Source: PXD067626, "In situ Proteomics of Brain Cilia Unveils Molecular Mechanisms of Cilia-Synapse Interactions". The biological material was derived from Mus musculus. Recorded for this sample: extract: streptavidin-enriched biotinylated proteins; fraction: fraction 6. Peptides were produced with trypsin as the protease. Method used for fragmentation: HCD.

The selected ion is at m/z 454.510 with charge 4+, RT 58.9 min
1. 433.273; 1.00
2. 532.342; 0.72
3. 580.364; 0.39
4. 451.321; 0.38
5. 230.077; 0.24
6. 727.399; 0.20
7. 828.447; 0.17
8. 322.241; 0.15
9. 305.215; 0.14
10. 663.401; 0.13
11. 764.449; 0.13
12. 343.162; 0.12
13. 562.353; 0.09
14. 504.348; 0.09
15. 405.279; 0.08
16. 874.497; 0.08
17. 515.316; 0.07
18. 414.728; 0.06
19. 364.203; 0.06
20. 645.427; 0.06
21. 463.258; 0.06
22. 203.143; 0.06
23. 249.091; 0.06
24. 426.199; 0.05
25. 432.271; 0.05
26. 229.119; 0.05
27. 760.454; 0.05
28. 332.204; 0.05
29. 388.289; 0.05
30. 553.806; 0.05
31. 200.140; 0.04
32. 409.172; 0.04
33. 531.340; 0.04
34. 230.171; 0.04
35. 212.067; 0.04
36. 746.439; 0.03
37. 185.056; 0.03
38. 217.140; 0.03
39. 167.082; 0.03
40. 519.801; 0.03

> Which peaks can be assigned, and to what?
{"451.321": "y1 +K[+304.2071]", "580.364": "y2 +E", "727.399": "y3 +M[+15.9949]", "364.203": "y3++", "828.447": "y4 +T", "414.728": "y4++", "433.273": "b1 +[+304.2071]-Q", "532.342": "b2 +V", "645.427": "b3 +L", "760.454": "b4 +D", "874.497": "b5 +N", "562.353": "y2-H2O", "663.401": "y3-CH4SO", "332.204": "y3-CH4SO++", "764.449": "y4-CH4SO", "515.316": "b2-NH3", "405.279": "a1", "504.348": "a2", "229.119": "internal LD", "230.077": "internal DN", "249.091": "internal TM[+15.9949]", "343.162": "internal LDN", "305.215": "intact tag"}

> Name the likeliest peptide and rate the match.
- [+304.2071]-QVLDNLTM[+15.9949]EK[+304.2071] [99%]